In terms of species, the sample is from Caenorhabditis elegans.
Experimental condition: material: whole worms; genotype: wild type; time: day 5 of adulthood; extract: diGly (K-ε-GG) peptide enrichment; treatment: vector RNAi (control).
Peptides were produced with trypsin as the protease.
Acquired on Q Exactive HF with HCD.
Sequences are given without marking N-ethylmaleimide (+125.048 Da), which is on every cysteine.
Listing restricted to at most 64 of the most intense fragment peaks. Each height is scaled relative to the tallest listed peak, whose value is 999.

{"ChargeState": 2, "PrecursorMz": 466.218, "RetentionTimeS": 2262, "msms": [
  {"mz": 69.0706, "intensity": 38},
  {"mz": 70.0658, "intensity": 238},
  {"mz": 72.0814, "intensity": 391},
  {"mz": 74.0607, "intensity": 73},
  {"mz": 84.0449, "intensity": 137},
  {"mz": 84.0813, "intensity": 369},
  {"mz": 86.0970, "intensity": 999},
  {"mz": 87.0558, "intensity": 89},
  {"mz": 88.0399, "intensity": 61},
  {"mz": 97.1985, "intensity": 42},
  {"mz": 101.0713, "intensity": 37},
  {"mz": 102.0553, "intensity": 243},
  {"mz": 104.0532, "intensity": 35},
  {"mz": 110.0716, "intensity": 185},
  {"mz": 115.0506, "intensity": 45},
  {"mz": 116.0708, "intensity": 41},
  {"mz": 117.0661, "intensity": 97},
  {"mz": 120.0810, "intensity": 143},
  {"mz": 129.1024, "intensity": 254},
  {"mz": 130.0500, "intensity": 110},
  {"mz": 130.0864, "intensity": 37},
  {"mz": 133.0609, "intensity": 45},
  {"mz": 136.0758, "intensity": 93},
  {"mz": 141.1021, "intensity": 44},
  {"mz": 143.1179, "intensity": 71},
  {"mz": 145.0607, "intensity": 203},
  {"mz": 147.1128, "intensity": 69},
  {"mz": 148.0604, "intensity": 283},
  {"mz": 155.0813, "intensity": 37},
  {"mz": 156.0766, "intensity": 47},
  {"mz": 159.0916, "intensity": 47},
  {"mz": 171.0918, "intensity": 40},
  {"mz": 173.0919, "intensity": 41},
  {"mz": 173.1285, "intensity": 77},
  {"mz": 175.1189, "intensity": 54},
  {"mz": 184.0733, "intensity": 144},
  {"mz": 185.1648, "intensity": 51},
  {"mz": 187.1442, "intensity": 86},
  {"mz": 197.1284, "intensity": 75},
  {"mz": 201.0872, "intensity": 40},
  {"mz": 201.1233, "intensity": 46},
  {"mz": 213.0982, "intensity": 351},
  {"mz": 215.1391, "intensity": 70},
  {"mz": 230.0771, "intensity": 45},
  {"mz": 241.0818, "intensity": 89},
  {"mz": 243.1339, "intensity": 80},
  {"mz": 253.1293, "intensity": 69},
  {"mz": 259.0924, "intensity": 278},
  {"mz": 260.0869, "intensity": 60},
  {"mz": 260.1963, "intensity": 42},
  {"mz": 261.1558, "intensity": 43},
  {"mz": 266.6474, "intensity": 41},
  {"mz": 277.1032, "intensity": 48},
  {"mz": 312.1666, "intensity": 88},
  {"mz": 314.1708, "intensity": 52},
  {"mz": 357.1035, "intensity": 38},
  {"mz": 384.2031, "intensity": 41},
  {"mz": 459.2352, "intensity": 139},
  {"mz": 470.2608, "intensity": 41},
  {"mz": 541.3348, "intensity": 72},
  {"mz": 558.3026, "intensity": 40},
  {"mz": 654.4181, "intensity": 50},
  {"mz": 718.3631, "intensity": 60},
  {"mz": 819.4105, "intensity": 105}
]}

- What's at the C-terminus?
  Glycine (G)

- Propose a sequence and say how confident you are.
  #1 SGDNVFVHG, 99%

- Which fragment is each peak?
  72.0814	Imm-V
87.0558	Imm-N
88.0399	Imm-D
110.0716	Imm-H
117.0661	a2
120.0810	Imm-F
145.0607	b2
213.0982	y2
260.0869	b3
312.1666	y3
357.1035	b4-NH3
384.2031	internal-FVH
459.2352	y4
558.3026	y5

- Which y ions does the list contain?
  y2, y3, y4 and y5.

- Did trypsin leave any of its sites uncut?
  Missed sites: 0.

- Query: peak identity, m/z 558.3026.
  m/z 558.3026 = y5; the last 5 residues (VFVHG), charge 1+.

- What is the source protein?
  Acetyl-CoA hydrolase (acer-1, Q18599), residues 52 to 60.